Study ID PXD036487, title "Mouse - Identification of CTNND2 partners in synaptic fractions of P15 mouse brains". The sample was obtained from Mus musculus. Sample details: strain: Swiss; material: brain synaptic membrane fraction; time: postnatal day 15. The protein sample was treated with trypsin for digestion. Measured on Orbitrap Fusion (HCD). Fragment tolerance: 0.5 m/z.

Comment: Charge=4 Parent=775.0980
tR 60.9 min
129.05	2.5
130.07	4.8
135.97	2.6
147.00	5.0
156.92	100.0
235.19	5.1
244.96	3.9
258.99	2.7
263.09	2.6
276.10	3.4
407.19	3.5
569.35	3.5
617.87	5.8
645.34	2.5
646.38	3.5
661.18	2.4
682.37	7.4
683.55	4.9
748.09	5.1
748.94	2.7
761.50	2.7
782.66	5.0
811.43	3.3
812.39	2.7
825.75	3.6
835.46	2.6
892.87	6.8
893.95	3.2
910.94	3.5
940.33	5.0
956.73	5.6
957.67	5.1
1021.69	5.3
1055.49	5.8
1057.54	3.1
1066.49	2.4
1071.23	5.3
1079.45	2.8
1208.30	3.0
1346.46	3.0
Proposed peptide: YVSGKRPDYAPMESSDEEDEEFQFIK as its M+1 isotope (0.75); else anything else (0.25)
Fragment annotation:
129.05	2.5 <y(1)-H2O+>
130.07	4.8 <y(1)-NH3+>
135.97	2.6 <unassigned>
147.00	5.0 <y(1)+>
156.92	100.0 <unassigned>
235.19	5.1 <a(2)+>
244.96	3.9 <unassigned>
258.99	2.7 <unassigned>
263.09	2.6 <b(2)+>
276.10	3.4 <unassigned>
407.19	3.5 <unassigned>
569.35	3.5 <b(10)++>
617.87	5.8 <b(11)++>
645.34	2.5 <unassigned>
646.38	3.5 <unassigned>
661.18	2.4 <unassigned>
682.37	7.4 <y(5)+>
683.55	4.9 <unassigned>
748.09	5.1 <unassigned>
748.94	2.7 <unassigned>
761.50	2.7 <unassigned>
782.66	5.0 <unassigned>
811.43	3.3 <y(6)+>
812.39	2.7 <unassigned>
825.75	3.6 <unassigned>
835.46	2.6 <unassigned>
892.87	6.8 <unassigned>
893.95	3.2 <unassigned>
910.94	3.5 <unassigned>
940.33	5.0 <unassigned>
956.73	5.6 <unassigned>
957.67	5.1 <unassigned>
1021.69	5.3 <unassigned>
1055.49	5.8 <y(8)+>
1057.54	3.1 <unassigned>
1066.49	2.4 <b(9)+>
1071.23	5.3 <unassigned>
1079.45	2.8 <unassigned>
1208.30	3.0 <unassigned>
1346.46	3.0 <unassigned>